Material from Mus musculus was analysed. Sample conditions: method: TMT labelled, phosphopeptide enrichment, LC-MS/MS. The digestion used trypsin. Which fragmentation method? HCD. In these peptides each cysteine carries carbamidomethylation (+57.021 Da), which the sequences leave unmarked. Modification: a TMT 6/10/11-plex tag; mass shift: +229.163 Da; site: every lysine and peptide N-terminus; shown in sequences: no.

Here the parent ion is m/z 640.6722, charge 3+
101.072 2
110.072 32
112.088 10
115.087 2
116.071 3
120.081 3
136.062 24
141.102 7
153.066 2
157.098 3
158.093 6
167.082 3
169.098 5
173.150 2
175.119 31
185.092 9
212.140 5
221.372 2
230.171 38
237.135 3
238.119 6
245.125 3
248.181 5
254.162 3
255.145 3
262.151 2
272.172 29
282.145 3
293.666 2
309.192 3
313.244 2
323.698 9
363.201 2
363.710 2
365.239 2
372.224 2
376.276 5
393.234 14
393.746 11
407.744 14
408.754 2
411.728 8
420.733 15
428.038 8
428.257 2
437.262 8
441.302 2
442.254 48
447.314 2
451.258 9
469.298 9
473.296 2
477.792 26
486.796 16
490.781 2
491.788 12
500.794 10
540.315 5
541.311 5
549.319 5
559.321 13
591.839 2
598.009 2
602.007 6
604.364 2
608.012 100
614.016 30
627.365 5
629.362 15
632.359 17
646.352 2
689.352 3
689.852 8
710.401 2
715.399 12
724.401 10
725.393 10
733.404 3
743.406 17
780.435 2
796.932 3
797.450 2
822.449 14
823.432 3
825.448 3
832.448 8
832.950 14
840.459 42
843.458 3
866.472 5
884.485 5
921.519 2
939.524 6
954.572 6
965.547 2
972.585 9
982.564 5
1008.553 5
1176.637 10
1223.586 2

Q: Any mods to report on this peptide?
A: Yes, it is modified: phosphorylation on S6.

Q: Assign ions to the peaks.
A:
* 112.088 = Imm-R-NH3
* 141.102 = int. PA-CO
* 157.098 = int. PS-CO
* 158.093 = y1-NH3
* 167.082 = int. PS-H2O
* 169.098 = int. PA
* 175.119 = y1
* 185.092 = int. PS
* 230.171 = tag ion
* 245.125 = y2-NH3
* 254.162 = int. PR
* 262.151 = y2
* 282.145 = int. PPS
* 323.698 = b3 2+
* 363.201 = y7-H2O 2+
* 363.710 = b4-NH3 2+
* 365.239 = a1
* 372.224 = b4 2+
* 393.234 = b1
* 407.744 = b5 2+
* 411.728 = y8-H2O 2+
* 420.733 = y8 2+
* 442.254 = b6-H3PO4 2+
* 491.788 = b7-H3PO4 2+
* 540.315 = b8-H3PO4 2+
* 541.311 = y5-H2O
* 559.321 = y5
* 608.012 = precursor-H3PO4 3+
* 629.362 = b3-NH3
* 632.359 = b10-H3PO4 2+
* 646.352 = y6
* 715.399 = y14-H3PO4 2+
* 724.401 = b12-H3PO4 2+
* 725.393 = y7-H2O
* 743.406 = y7
* 797.450 = b5-NH3
* 822.449 = y8-H2O
* 823.432 = y8-NH3
* 840.459 = y8
* 921.519 = y9-H2O
* 939.524 = y9
* 982.564 = b7-H3PO4
* 1008.553 = y10-H3PO4
* 1176.637 = y12-H3PO4

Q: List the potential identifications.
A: YPRPAS[+79.9663]VPPSPSLSR - confident

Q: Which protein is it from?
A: Glycogen [starch] synthase, muscle (Gys1, Q9Z1E4), residues 636 to 650.